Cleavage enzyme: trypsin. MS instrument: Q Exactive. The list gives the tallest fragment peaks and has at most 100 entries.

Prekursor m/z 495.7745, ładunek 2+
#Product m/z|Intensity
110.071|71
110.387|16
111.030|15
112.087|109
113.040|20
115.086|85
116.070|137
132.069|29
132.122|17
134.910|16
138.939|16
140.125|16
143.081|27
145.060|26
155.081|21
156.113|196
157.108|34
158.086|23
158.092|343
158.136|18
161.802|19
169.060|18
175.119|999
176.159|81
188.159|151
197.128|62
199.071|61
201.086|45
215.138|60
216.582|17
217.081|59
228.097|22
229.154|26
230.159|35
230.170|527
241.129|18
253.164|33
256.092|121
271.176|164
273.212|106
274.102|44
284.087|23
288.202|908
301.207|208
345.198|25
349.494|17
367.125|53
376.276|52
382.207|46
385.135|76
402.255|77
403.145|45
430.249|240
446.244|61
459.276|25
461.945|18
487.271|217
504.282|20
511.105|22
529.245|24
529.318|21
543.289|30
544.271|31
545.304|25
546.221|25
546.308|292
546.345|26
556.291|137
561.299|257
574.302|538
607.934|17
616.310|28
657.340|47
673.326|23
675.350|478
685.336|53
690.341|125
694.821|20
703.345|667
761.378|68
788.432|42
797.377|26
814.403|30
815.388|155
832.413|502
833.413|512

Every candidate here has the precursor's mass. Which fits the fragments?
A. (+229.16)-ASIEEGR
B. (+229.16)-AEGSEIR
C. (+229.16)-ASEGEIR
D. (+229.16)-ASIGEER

B, i.e. (+229.16)-AEGSEIR.

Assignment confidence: firm
Fragment assignments: 175.119 (y1) | 288.202 (y2) | 504.282 (y4) | 561.299 (y5) | 690.341 (y6) | 301.207 (b1) | 430.249 (b2) | 487.271 (b3) | 574.302 (b4) | 703.345 (b5) | 157.108 (y1-H2O) | 158.092 (y1-NH3) | 271.176 (y2-NH3) | 543.289 (y5-H2O) | 544.271 (y5-NH3) | 556.291 (b4-H2O) | 685.336 (b5-H2O) | 273.212 (a1) | 402.255 (a2) | 459.276 (a3) | 546.308 (a4) | 675.350 (a5) | 145.060 (int. GS) | 199.071 (int. SE-H2O) | 217.081 (int. SE) | 256.092 (int. EGS-H2O) | 274.102 (int. EGS) | 403.145 (int. EGSE) | 112.087 (Imm-R-NH3) | 230.170 (cleaved tag)